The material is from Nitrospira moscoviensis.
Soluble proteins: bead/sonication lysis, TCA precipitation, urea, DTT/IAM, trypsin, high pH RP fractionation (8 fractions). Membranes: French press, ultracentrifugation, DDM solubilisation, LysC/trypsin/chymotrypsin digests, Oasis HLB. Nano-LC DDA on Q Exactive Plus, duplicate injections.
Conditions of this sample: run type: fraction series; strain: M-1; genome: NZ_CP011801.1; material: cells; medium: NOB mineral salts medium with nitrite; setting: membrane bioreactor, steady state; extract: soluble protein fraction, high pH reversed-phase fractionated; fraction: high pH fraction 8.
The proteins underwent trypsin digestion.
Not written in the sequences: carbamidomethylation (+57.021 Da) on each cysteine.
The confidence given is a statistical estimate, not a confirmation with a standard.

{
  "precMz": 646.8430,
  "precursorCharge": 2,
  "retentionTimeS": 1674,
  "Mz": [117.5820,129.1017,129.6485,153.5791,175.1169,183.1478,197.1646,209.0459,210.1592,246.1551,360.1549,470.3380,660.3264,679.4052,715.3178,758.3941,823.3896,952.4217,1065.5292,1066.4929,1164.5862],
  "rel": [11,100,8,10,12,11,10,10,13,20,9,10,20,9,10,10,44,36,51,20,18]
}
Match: KVIEYGVEEAR
Estimated confidence: secure, 99%
PTMs: none; Calculated monoisotopic mass: 1291.6772 Da; Share of listed intensity explained: 48%; Cleavages seen: 7 of 10; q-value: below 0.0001; Protein's organism: Nitrospira moscoviensis; Neutral mass: 1291.671 Da
Peak identities: 1065.5292 (y9); 823.3896 (y7); 952.4217 (y8); 246.1551 (y2); 660.3264 (y6); 1164.5862 (y10); 210.1592 (b2-H2O); 175.1169 (y1)